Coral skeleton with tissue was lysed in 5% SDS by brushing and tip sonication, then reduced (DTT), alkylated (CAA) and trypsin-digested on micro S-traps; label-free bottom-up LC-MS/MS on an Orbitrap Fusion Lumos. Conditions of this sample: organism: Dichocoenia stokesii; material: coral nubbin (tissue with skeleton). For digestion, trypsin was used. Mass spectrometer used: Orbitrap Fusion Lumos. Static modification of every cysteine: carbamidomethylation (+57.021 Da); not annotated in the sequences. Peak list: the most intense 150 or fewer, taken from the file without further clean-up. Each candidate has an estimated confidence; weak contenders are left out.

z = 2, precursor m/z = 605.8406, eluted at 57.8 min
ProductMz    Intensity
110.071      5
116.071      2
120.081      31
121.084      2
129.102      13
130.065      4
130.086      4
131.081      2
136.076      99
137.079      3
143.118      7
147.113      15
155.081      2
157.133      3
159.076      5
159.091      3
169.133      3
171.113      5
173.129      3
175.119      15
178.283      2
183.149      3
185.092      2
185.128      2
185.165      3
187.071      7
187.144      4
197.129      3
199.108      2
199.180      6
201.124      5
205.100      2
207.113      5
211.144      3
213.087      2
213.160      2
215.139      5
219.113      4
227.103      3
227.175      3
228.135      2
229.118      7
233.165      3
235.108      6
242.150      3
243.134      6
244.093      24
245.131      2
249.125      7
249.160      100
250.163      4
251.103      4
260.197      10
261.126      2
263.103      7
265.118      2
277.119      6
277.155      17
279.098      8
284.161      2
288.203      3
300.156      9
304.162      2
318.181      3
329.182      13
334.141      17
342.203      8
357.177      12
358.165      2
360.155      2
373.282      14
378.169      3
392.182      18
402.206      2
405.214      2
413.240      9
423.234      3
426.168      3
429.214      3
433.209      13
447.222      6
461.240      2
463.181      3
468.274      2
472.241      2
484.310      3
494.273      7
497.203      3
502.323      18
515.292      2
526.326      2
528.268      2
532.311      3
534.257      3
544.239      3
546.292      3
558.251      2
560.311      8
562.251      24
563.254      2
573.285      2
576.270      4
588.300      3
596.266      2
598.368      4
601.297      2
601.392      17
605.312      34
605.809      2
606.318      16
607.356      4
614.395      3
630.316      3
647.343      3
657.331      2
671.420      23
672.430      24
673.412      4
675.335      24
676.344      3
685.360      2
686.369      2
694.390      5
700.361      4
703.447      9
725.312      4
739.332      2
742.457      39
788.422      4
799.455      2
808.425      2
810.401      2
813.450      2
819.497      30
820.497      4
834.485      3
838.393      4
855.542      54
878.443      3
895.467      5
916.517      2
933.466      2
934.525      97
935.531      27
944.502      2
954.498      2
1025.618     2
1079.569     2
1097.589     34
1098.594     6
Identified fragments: 120.081 imm(F); 121.084 imm(F) M+1; 129.102 y1-H2O+; 130.086 y1-NH3+; 136.076 imm(Y); 137.079 imm(Y) M+1; 143.118 AV-CO internal; 147.113 y1+; 171.113 AV internal; 199.180 LI-CO internal; 201.124 VE-CO internal; 215.139 EL-CO internal; 219.113 FA internal; 227.175 LI internal; 229.118 VE internal; 235.108 DF-CO internal; 243.134 EL internal; 249.160 a2+; 250.163 a2+ M+1; 251.103 YD-CO internal; 260.197 y2+; 263.103 DF internal; 277.155 b2+; 279.098 YD internal; 300.156 AVE internal; 318.181 FAV internal; 334.141 DFA internal; 342.203 VEL internal; 373.282 y3+; 392.182 b3+; 413.240 AVEL internal; 426.168 YDF internal; 433.209 DFAV internal; 447.222 FAVE internal; 484.310 y4-H2O+; 497.203 YDFA internal; 502.323 y4+; 601.392 y5+; 672.430 y6+; 810.401 a7+; 819.497 y7+; 820.497 y7+ M+1; 838.393 b7+; 916.517 y8-H2O+; 933.466 b8-H2O+; 934.525 y8+; 935.531 y8+ M+1; 1079.569 y9-H2O+; 1097.589 y9+; 1098.594 y9+ M+1
Proposed sequence: LYDFAVELIK
Confidence: high, 99%
Lower-ranked matches: none in contention
PTMs: none
Calculated mass: 1209.6645 Da
Matched intensity: 58%
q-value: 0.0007